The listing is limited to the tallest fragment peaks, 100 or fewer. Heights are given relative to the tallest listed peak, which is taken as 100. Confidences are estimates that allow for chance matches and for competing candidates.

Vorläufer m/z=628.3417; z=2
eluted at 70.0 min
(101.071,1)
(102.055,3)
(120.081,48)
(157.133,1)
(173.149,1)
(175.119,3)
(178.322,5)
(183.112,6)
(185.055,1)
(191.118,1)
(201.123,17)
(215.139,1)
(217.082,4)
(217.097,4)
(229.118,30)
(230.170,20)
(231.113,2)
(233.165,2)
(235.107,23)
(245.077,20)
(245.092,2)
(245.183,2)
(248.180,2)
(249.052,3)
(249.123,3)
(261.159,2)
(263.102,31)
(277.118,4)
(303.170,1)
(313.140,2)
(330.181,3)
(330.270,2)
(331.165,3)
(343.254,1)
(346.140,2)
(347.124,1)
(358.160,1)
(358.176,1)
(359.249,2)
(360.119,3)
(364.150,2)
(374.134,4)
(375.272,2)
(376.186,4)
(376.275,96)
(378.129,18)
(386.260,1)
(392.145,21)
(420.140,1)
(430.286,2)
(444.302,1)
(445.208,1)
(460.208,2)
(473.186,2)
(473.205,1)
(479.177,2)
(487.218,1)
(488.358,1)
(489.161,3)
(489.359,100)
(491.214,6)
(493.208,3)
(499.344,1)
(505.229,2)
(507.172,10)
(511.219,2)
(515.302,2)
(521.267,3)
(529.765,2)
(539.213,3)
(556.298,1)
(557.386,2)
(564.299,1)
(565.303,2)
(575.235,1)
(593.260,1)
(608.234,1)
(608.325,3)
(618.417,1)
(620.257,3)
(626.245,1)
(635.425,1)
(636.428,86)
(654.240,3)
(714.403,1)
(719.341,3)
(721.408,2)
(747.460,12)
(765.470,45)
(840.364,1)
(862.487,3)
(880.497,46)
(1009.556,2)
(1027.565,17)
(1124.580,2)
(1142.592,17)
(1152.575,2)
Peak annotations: [(376.275, "y1 +K[TMT6plex]"), (489.359, "y2 +L"), (636.428, "y3 +F"), (765.470, "y4 +E"), (880.497, "y5 +D"), (1027.565, "y6 +F"), (1142.592, "y7 +D"), (229.118, "b2 +ID"), (376.186, "b3 +F"), (491.214, "b4 +D"), (620.257, "b5 +E"), (359.249, "y1-NH3"), (618.417, "y3-H2O"), (747.460, "y4-H2O"), (862.487, "y5-H2O"), (1009.556, "y6-H2O"), (1124.580, "y7-H2O"), (358.176, "b3-H2O"), (473.205, "b4-H2O"), (201.123, "a2"), (217.082, "internal DE-CO"), (233.165, "internal FL-CO"), (235.107, "internal DF-CO"), (245.077, "internal DE"), (249.123, "internal EF-CO"), (261.159, "internal FL"), (263.102, "internal DF"), (277.118, "internal EF"), (374.134, "internal FDE-H2O"), (378.129, "internal DFD"), (392.145, "internal FDE"), (505.229, "internal DEFL"), (507.172, "internal DFDE"), (539.213, "internal FDEF"), (102.055, "imm E"), (120.081, "imm F"), (230.170, "whole tag")]
Peptide matches:
* IDFDEFLK[TMT6plex] (very strong)
Mods: a TMT 6/10/11-plex tag on K8 | Molecular formula: C57[13C]4H91N10[15N]O17 | Calculated mass: 1254.6699 Da | Precursor mass error: -0.8 ppm | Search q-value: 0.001 | Species: Mus musculus

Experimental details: Species: Mus musculus. Sample conditions: strain: C57BL/6J; material: quadriceps muscle; extract: TiO2 phosphopeptide enrichment (acetyl-lysine flow-through); sex: female; mixed groups: young, aged, aged + Corylin, pooled reference. The digestion used trypsin. Instrument | Orbitrap Fusion Lumos.